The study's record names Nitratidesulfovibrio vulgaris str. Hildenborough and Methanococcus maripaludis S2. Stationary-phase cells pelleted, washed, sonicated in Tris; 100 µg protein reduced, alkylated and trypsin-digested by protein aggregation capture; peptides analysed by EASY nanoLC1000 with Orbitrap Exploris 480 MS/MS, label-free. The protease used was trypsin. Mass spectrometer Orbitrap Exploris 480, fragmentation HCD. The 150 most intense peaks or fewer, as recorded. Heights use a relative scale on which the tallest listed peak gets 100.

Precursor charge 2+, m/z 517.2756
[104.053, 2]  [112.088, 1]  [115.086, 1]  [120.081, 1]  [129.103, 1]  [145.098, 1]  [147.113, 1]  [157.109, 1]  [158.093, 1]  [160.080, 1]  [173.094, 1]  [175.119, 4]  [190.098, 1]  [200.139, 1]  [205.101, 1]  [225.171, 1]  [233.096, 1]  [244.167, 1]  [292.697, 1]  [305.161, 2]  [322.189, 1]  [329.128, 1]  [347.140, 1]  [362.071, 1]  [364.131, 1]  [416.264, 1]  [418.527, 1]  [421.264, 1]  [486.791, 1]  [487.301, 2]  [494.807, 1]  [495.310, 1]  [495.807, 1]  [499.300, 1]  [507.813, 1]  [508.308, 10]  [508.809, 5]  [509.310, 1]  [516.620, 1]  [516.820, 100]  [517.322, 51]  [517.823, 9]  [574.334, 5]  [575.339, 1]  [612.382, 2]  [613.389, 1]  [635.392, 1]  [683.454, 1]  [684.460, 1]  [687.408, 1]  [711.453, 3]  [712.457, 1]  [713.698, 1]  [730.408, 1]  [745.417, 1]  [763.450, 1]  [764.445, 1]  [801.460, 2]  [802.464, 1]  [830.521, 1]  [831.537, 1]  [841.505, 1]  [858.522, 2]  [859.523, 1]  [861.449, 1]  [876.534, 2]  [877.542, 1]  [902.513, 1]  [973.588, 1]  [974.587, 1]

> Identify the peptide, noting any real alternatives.
  MTNISAAIGR (confidence 90%)

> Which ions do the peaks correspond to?
  574.334 y(6)
  175.119 y(1)
  801.460 y(8)
  487.301 y(5)
  104.053 Imm-M
  902.513 y(9)
  205.101 a(2)
  157.109 y(1)-H2O
  158.093 y(1)-NH3
  329.128 b(3)-H2O
  802.464 y(8) 13C
  347.140 b(3)
  233.096 b(2)
  575.339 y(6) 13C
  112.088 Imm-R-NH3
  416.264 y(4)
Likely interfering peptide: RLQTIVFR (2+, m/z 516.82): y(2) 322.189, b(4) 499.300, b(5) 612.382, y(5) 635.392, b(6) 711.453, y(6) 763.450, b(7) 858.522, y(7) 876.534